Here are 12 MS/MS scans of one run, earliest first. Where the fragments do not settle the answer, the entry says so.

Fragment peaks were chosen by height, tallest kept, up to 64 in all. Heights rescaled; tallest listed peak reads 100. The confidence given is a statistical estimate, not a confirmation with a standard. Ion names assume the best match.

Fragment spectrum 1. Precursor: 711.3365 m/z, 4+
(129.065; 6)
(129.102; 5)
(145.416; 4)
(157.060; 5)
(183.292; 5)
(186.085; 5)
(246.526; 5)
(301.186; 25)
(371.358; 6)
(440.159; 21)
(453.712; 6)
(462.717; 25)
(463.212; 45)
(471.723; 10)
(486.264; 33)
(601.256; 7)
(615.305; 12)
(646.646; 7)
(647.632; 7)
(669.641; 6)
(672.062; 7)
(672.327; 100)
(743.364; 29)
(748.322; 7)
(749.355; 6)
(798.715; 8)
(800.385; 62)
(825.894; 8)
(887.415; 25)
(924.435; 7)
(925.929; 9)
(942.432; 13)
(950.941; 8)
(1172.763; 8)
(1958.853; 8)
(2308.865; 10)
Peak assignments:
- 301.186: y(3)
- 486.264: y(5)
- 615.305: y(6)
- 672.327: y(7)
- 743.364: y(8)
- 800.385: y(9)
- 887.415: y(10)
- 950.941: y(21)++
- 942.432: b(8)
- 471.723: b(8)++
- 749.355: b(13)++
- 129.102: y(1)-H2O
- 462.717: b(8)-H2O++
- 463.212: b(8)-NH3++
- 925.929: b(18)-H2O++
- 129.065: GA internal
- 186.085: GQ internal
Candidate: QNDGQRKDPSKN[+0.9840]QGGGLSSSGAGEGQGPK
P(correct): 0.55
Not ruled out: QNDGQRKDPSKNQ[+0.9840]GGGLSSSGAGEGQGPK (0.30); QNDGQRKDPSKNQGGGLSSSGAGEGQGPK with an M+1 precursor (0.05)

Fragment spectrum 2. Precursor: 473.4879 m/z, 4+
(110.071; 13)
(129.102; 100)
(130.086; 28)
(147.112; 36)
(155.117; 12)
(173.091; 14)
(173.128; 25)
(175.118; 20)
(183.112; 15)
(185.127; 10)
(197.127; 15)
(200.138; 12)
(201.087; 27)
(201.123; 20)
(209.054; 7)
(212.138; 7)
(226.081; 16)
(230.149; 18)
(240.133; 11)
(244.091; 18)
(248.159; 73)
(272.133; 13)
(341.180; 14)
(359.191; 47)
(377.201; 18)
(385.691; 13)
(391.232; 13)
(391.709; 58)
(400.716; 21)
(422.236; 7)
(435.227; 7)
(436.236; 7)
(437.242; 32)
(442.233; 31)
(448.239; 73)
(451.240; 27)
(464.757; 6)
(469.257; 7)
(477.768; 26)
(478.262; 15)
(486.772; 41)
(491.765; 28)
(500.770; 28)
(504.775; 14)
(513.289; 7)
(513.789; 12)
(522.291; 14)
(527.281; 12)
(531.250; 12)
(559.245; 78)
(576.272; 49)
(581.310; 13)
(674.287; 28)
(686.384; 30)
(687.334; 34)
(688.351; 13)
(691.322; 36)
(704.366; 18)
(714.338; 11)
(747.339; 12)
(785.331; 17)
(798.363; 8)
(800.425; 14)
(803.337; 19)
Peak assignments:
- 147.112: y(1)
- 248.159: y(2)
- 377.201: y(3)
- 448.239: y(4)
- 691.322: y(6)
- 272.133: b(2)
- 559.245: b(5)
- 687.334: b(6)
- 800.425: b(7)
- 400.716: b(7)++
- 451.240: b(8)++
- 500.770: b(9)++
- 129.102: y(1)-H2O
- 130.086: y(1)-NH3
- 230.149: y(2)-H2O
- 359.191: y(3)-H2O
- 674.287: y(6)-NH3
- 803.337: y(7)-NH3
- 391.709: b(7)-H2O++
- 442.233: b(8)-H2O++
- 491.765: b(9)-H2O++
- 527.281: b(10)-H2O++
- 531.250: a(5)
- 173.091: AE-CO internal
- 173.128: TV-CO internal
- 183.112: TV-H2O internal
- 201.087: AE internal
- 201.123: TV internal
- 226.081: EN-H2O internal
- 244.091: EN internal
Candidate: RDTGEKLTVAENEAETK
P(correct): 0.99
Not ruled out: none

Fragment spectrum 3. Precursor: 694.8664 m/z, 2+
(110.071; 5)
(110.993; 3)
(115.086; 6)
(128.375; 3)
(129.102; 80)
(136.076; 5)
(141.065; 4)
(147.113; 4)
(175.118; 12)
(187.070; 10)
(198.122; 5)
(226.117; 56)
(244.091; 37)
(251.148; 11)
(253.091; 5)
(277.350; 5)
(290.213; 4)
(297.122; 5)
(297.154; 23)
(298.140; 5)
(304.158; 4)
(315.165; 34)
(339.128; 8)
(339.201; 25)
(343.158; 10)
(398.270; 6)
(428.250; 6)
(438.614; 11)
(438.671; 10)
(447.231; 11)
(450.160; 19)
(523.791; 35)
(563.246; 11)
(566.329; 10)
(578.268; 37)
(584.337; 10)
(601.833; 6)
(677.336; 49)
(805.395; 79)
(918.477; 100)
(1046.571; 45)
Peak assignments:
- 175.118: y(1)
- 447.231: y(4)
- 578.268: y(5)
- 677.336: y(6)
- 805.395: y(7)
- 918.477: y(8)
- 1046.571: y(9)
- 523.791: y(9)++
- 601.833: y(11)++
- 187.070: b(2)
- 244.091: b(3)
- 343.158: b(4)
- 584.337: b(6)
- 566.329: b(6)-H2O
- 315.165: a(4)
Candidate: GEGVKLQVMANSR
P(correct): 0.99
Not ruled out: none

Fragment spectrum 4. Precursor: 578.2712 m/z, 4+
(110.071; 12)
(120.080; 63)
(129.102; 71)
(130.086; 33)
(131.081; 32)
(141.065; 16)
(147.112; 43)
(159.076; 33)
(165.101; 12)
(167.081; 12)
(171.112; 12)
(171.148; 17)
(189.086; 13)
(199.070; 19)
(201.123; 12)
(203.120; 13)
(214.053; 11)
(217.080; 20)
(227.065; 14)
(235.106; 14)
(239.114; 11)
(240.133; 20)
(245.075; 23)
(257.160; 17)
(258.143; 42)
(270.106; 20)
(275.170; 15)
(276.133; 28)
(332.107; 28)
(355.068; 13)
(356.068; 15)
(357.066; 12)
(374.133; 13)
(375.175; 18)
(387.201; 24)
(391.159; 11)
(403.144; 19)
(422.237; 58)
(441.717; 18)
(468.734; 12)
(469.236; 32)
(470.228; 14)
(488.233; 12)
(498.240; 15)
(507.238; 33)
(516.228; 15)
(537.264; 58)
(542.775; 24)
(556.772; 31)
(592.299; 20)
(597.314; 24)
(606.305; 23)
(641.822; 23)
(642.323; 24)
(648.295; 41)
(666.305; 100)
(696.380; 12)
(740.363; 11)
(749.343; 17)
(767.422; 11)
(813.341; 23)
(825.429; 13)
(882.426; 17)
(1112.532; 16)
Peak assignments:
- 147.112: y(1)
- 275.170: y(2)
- 422.237: y(3)
- 537.264: y(4)
- 666.305: y(5)
- 813.341: y(6)
- 159.076: b(2)
- 403.144: b(4)
- 516.228: b(5)
- 882.426: b(8)
- 441.717: b(8)++
- 507.238: b(9)++
- 1112.532: b(10)
- 556.772: b(10)++
- 606.305: b(11)++
- 641.822: b(12)++
- 129.102: y(1)-H2O
- 130.086: y(1)-NH3
- 257.160: y(2)-H2O
- 258.143: y(2)-NH3
- 648.295: y(5)-H2O
- 749.343: y(6)-CH4SO
- 141.065: b(2)-H2O
- 270.106: b(3)-H2O
- 740.363: b(14)-H2O++
- 131.081: a(2)
- 488.233: a(5)
- 171.112: VA internal
- 189.086: SE-CO internal
- 199.070: SE-H2O internal
- 217.080: SE internal
- 227.065: ED-H2O internal
- 239.114: TH internal
- 245.075: ED internal
- 276.133: FQ internal
- 332.107: SED internal
- 391.159: DFQ internal
- 110.071: Imm-H
- 120.080: Imm-F
- 642.323: b(12)++ 13C
Candidate: ASEDLKTHMVVANTM[+15.9949]EDFQK
P(correct): 0.99
Not ruled out: none

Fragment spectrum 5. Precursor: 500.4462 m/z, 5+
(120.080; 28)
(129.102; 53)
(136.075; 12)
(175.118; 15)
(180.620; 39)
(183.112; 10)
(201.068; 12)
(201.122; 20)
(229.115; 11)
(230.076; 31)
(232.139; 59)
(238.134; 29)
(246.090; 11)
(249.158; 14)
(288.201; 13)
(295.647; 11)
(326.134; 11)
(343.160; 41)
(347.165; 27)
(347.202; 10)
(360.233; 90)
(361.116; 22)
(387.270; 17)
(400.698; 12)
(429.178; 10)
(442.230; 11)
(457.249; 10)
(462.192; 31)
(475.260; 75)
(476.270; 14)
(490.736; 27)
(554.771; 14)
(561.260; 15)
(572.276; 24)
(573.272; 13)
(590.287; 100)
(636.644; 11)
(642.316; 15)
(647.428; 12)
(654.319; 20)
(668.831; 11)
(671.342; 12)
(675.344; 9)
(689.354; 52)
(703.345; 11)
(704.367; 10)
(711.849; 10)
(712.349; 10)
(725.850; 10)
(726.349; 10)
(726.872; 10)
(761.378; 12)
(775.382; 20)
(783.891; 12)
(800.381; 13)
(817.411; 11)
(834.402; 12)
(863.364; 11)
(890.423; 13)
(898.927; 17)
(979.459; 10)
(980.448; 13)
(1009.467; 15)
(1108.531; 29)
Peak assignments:
- 360.233: y(3)
- 180.620: y(3)++
- 475.260: y(4)
- 238.134: y(4)++
- 590.287: y(5)
- 295.647: y(5)++
- 689.354: y(6)
- 817.411: y(7)
- 834.402: y(14)++
- 898.927: y(15)++
- 642.316: y(16)+++
- 675.344: y(17)+++
- 246.090: b(2)
- 361.116: b(3)
- 573.272: b(5)
- 636.644: b(16)+++
- 129.102: y(1)-H2O
- 457.249: y(4)-H2O
- 572.276: y(5)-H2O
- 671.342: y(6)-H2O
- 800.381: y(7)-NH3
- 400.698: y(7)-NH3++
- 201.122: DI-CO internal
- 229.115: DI internal
- 230.076: ND internal
- 343.160: NDI internal
- 442.230: NDIV internal
- 120.080: Imm-F
Candidate: MNDIVKEFEDRGFVQVDDGRK with an M+1 precursor
P(correct): 0.90
Not ruled out: none

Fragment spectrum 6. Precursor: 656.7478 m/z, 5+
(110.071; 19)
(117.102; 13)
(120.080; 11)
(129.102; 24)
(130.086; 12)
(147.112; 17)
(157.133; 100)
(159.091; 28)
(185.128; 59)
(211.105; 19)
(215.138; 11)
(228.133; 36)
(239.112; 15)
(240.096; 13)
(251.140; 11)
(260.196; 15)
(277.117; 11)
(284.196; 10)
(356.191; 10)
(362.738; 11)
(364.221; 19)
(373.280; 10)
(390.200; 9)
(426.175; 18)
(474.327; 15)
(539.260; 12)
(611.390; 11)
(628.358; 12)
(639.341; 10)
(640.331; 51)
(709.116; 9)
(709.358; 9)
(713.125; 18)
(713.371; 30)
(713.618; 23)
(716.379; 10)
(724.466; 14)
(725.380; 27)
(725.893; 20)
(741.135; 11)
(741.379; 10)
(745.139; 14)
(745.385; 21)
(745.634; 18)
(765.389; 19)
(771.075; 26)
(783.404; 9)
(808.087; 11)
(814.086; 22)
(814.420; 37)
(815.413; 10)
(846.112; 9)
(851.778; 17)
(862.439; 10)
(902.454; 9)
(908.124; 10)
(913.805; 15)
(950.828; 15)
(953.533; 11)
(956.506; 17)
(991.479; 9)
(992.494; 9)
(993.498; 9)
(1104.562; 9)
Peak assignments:
- 147.112: y(1)
- 260.196: y(2)
- 373.280: y(3)
- 474.327: y(4)
- 611.390: y(5)
- 724.466: y(6)
- 362.738: y(6)++
- 953.533: y(8)
- 628.358: y(11)++
- 725.380: y(13)++
- 771.075: y(20)+++
- 851.778: y(22)+++
- 913.805: y(23)+++
- 956.506: y(24)+++
- 185.128: b(2)
- 284.196: b(3)
- 814.086: b(21)+++
- 129.102: y(1)-H2O
- 130.086: y(1)-NH3
- 716.379: y(13)-H2O++
- 709.358: b(6)-NH3
- 157.133: a(2)
- 215.138: TL internal
- 228.133: VQ internal
- 239.112: HT internal
- 356.191: VQQ internal
- 110.071: Imm-H
- 159.091: Imm-W
- 814.420: b(21)+++ 13C
Candidate: AIVQQWLEYRVTQVDGHSSKNDIHTLLK with an M+1 precursor
P(correct): 0.90
Not ruled out: none

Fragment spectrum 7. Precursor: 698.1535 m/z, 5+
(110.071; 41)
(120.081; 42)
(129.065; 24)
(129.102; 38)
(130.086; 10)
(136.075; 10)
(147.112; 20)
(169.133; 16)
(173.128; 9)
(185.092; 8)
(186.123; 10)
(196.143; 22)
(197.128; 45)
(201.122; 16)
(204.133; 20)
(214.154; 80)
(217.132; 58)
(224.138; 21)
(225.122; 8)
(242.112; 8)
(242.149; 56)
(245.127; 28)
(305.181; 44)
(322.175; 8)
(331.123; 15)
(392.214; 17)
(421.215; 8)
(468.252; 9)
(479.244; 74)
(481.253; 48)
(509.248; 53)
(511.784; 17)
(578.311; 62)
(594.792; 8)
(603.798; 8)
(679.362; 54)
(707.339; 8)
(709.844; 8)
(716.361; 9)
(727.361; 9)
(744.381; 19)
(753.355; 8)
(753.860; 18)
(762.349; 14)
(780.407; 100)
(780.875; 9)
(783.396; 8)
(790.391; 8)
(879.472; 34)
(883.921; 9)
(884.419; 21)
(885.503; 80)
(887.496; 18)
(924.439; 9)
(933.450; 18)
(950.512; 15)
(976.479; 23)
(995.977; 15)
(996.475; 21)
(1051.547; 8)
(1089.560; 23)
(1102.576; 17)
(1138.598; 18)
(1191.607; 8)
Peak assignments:
- 147.112: y(1)
- 305.181: y(3)
- 392.214: y(4)
- 479.244: y(5)
- 578.311: y(6)
- 679.362: y(7)
- 780.407: y(8)
- 879.472: y(9)
- 950.512: y(10)
- 1138.598: y(12)
- 242.149: b(2)
- 129.102: y(1)-H2O
- 130.086: y(1)-NH3
- 224.138: b(2)-H2O
- 225.122: b(2)-NH3
- 322.175: b(3)-NH3
- 780.875: b(15)-H2O++
- 995.977: b(19)-NH3++
- 214.154: a(2)
- 173.128: VT-CO internal
- 185.092: PS internal
- 201.122: VT internal
- 217.132: PF-CO internal
- 242.112: PSG internal
- 245.127: PF internal
- 331.123: SEN internal
- 110.071: Imm-H
- 120.081: Imm-F
- 996.475: b(19)-NH3++ 13C
Candidate: QIPFPSGTPLHANSMVSENVIQSTAVTTVSSGTK with an M+1 precursor
P(correct): 0.85
Not ruled out: another sequence or form (0.15)

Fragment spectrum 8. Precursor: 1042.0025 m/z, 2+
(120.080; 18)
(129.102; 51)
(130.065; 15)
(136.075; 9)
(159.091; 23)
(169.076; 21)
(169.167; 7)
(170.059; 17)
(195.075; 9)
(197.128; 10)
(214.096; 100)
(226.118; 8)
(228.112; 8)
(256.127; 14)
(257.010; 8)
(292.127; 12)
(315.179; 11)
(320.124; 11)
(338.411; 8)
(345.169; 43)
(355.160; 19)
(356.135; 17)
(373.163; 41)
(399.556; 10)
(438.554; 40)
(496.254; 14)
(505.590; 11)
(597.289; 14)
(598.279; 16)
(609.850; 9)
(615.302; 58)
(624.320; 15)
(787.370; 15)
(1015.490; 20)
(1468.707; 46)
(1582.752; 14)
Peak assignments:
- 496.254: y(4)
- 624.320: y(5)
- 787.370: y(6)
- 1015.490: y(8)
- 1468.707: y(12)
- 1582.752: y(13)
- 373.163: b(2)
- 615.302: b(4)
- 129.102: y(1)-H2O
- 355.160: b(2)-H2O
- 597.289: b(4)-H2O
- 598.279: b(4)-NH3
- 345.169: a(2)
- 292.127: YQ internal
- 315.179: WK internal
- 120.080: Imm-F
- 136.075: Imm-Y
- 159.091: Imm-W
Candidate: WWKNPEQVDLYQFMAK
P(correct): 0.90
Not ruled out: none

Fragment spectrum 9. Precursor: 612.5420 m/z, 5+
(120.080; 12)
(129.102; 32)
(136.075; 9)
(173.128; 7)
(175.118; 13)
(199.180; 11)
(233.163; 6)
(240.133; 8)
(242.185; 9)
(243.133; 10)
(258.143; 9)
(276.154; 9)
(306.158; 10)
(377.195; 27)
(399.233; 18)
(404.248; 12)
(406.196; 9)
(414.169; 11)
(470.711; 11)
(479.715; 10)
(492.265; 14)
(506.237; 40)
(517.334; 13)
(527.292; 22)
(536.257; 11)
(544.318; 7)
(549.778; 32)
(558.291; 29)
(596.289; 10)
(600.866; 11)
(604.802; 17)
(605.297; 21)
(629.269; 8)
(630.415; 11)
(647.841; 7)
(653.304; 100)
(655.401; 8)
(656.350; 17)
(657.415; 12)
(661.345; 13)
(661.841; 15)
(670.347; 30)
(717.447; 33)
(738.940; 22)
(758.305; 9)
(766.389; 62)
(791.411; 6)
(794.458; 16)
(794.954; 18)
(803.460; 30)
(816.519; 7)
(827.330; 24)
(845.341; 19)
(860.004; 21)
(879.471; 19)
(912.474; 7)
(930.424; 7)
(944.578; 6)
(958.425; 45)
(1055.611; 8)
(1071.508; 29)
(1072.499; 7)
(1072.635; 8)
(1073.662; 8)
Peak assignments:
- 276.154: y(2)
- 404.248: y(3)
- 517.334: y(4)
- 630.415: y(5)
- 717.447: y(6)
- 816.519: y(7)
- 944.578: y(8)
- 1072.635: y(9)
- 600.866: y(10)++
- 657.415: y(11)++
- 738.940: y(12)++
- 803.460: y(13)++
- 860.004: y(14)++
- 399.233: b(3)
- 527.292: b(4)
- 492.265: b(9)++
- 549.778: b(10)++
- 670.347: b(12)++
- 791.411: b(14)++
- 129.102: y(1)-H2O
- 258.143: y(2)-H2O
- 1055.611: y(9)-NH3
- 794.458: y(13)-H2O++
- 794.954: y(13)-NH3++
- 604.802: b(11)-H2O++
- 605.297: b(11)-NH3++
- 661.345: b(12)-H2O++
- 661.841: b(12)-NH3++
- 242.185: LK internal
- 243.133: LE internal
- 406.196: IEY internal
- 136.075: Imm-Y
Candidate: RLEQKGAEADQIIEYLKQQVSLLKEK with an M+1 precursor
P(correct): 0.90
Not ruled out: none
Probable second peptide in the scan: DRPMEESLLLFEAMR, 3+, precursor 612.97. Ions: y(1) 175.118, y(2) 306.158, y(3) 377.195, y(4) 506.237, b(5) 629.269, y(5) 653.304, b(6) 758.305, y(6) 766.389, b(7) 845.341, y(7) 879.471, b(8) 958.425, b(9) 1071.508

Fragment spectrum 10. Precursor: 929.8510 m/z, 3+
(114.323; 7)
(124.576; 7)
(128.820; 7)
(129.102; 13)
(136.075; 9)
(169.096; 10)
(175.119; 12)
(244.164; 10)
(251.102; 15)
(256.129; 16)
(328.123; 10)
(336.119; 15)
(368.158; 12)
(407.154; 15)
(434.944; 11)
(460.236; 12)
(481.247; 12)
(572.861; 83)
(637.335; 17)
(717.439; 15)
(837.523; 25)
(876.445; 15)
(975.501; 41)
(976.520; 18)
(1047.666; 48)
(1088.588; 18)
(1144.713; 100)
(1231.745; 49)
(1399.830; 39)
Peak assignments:
- 175.119: y(1)
- 837.523: y(7)
- 1047.666: y(9)
- 1144.713: y(10)
- 572.861: y(10)++
- 1231.745: y(11)
- 1399.830: y(13)
- 336.119: b(3)
- 407.154: b(4)
- 876.445: b(8)
- 975.501: b(9)
- 1088.588: b(10)
- 637.335: b(12)++
- 251.102: a(2)
- 169.096: PA internal
- 256.129: PAS internal
- 136.075: Imm-Y
Candidate: DYGALKDIVINANPASPPLSLLVLHR with an M+1 precursor
P(correct): 0.85
Not ruled out: another sequence or form (0.15)

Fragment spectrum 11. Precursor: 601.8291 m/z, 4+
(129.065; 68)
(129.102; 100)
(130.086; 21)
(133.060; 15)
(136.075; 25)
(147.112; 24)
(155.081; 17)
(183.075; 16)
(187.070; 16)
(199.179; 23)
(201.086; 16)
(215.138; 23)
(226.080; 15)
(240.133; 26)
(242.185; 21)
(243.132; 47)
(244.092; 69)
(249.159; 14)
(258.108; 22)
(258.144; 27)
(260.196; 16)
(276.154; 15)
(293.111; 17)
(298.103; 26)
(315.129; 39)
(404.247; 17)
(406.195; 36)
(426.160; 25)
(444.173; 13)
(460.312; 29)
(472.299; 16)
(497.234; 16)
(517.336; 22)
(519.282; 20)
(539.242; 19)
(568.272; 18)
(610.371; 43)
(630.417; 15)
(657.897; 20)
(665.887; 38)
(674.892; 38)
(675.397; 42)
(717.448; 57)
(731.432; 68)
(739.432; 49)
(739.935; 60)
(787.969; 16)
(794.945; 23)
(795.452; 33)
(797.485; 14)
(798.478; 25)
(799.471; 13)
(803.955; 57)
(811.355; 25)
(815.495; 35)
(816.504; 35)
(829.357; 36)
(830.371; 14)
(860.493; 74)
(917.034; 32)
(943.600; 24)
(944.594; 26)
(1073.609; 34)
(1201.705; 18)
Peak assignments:
- 147.112: y(1)
- 276.154: y(2)
- 404.247: y(3)
- 517.336: y(4)
- 630.417: y(5)
- 717.448: y(6)
- 816.504: y(7)
- 1073.609: y(9)
- 1201.705: y(10)
- 657.897: y(11)++
- 739.432: y(12)++
- 803.955: y(13)++
- 860.493: y(14)++
- 917.034: y(15)++
- 129.065: b(2)
- 258.108: b(3)
- 444.173: b(5)
- 129.102: y(1)-H2O
- 130.086: y(1)-NH3
- 258.144: y(2)-H2O
- 794.945: y(13)-H2O++
- 795.452: y(13)-NH3++
- 426.160: b(5)-H2O
- 315.129: ADQ internal
- 406.195: IEY internal
- 519.282: IIEY internal
- 136.075: Imm-Y
- 739.935: y(12)++ 13C
Candidate: GAEADQIIEYLKQ[+0.9840]QVSLLKEK
P(correct): 0.55
Not ruled out: GAEADQIIEYLKQQ[+0.9840]VSLLKEK (0.40)
Localization is not certain.

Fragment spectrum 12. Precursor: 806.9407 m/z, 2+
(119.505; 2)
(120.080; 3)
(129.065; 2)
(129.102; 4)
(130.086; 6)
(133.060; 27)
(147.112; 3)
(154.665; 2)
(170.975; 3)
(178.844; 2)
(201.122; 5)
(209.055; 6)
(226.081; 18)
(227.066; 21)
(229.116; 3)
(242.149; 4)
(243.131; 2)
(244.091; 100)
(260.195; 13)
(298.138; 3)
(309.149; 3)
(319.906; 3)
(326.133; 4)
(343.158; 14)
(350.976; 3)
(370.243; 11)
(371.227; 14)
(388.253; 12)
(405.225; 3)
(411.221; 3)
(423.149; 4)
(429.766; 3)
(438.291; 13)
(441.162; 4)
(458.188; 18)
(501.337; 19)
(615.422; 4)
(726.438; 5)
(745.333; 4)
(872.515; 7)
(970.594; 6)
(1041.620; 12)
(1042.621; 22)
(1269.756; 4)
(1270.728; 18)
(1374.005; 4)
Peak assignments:
- 147.112: y(1)
- 260.195: y(2)
- 388.253: y(3)
- 501.337: y(4)
- 872.515: y(7)
- 1042.621: y(9)
- 1270.728: y(11)
- 244.091: b(2)
- 343.158: b(3)
- 458.188: b(4)
- 129.102: y(1)-H2O
- 130.086: y(1)-NH3
- 370.243: y(3)-H2O
- 371.227: y(3)-NH3
- 726.438: y(6)-NH3
- 226.081: b(2)-H2O
- 227.066: b(2)-NH3
- 326.133: b(3)-NH3
- 441.162: b(4)-NH3
- 201.122: DI-CO internal
- 229.116: DI internal
- 242.149: LQ internal
- 243.131: EL internal
Candidate: DQVDIAVQ[+0.9840]ELLQLK
P(correct): 0.98
Not ruled out: none

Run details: This one is from Homo sapiens. Digest: trypsin. The fragmentation method was HCD.